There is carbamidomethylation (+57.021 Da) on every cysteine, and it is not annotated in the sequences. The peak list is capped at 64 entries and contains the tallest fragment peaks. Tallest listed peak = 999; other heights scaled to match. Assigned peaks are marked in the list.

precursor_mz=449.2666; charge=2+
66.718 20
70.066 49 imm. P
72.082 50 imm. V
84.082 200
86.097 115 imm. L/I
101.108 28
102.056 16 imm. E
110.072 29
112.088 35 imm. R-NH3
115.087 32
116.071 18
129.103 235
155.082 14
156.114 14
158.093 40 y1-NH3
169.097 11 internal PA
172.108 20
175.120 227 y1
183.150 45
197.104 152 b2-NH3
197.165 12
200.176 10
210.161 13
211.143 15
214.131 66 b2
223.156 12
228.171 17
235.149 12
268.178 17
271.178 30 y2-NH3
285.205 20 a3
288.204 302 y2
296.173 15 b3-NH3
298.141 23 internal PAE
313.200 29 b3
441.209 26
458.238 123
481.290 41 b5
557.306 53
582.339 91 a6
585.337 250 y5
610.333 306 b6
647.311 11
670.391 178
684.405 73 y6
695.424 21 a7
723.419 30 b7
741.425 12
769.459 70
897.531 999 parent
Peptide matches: {"GRVPAEIR": 0.99}
Mods: none
Calculated mass: 896.5192 Da
Error: -0.6 ppm
Bonds covered: 5 of 7
Stretches of unproven order: G1-R2, P4-A5

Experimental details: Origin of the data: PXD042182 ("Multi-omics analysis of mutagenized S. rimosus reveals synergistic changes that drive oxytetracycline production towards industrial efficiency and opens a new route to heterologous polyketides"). The sample analysed here came from Streptomyces rimosus subsp. rimosus. Experimental condition: material: cells. Protease for the digest: trypsin. Instrument used: Q Exactive HF. These are deconvoluted peaks, so an ion of higher charge, the precursor included, can appear at its 1+ m/z.